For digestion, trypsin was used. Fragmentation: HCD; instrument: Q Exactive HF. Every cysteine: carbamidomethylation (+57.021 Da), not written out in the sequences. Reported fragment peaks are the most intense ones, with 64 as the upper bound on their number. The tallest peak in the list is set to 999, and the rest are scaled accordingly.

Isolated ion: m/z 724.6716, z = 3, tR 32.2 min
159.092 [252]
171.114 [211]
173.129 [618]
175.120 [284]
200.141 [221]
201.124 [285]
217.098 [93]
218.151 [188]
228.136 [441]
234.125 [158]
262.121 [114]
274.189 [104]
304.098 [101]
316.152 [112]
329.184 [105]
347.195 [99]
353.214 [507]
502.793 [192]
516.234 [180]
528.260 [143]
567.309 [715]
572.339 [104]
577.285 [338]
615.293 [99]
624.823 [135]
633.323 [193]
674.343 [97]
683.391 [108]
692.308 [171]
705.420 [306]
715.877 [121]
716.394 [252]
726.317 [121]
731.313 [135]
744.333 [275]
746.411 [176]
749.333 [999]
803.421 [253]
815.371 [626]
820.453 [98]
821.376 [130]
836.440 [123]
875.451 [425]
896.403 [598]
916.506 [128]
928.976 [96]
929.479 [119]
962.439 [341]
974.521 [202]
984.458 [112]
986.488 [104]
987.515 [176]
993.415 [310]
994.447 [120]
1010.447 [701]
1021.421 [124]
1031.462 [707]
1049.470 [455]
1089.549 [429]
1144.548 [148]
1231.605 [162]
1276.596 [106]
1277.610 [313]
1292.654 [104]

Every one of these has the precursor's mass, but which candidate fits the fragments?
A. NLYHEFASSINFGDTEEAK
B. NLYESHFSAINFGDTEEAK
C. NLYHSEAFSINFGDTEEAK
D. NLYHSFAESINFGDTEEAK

NLYHSEAFSINFGDTEEAK, labeled C. How many b and y ions does each candidate match? 12 for A, 11 for B, 15 for C and 13 for D.

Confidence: confident, 99%
Peak assignments: y2 at 218.151, y3 at 347.195, y5 at 577.285, y6 at 692.308, y7 at 749.333, y8 at 896.403, y9 at 1010.447, b2 at 228.136, b4 at 528.260, b5 at 615.293, b6 at 744.333, b7 at 815.371, b8 at 962.439, b9 at 1049.470, b11 at 1276.596, y2-NH3 at 201.124, y3-H2O at 329.184, y9-NH3 at 993.415, b6-H2O at 726.317, b9-H2O at 1031.462, b9-H2O++ at 516.234, b10-H2O at 1144.548, a2 at 200.141, internal-NF-CO at 234.125, internal-NF at 262.121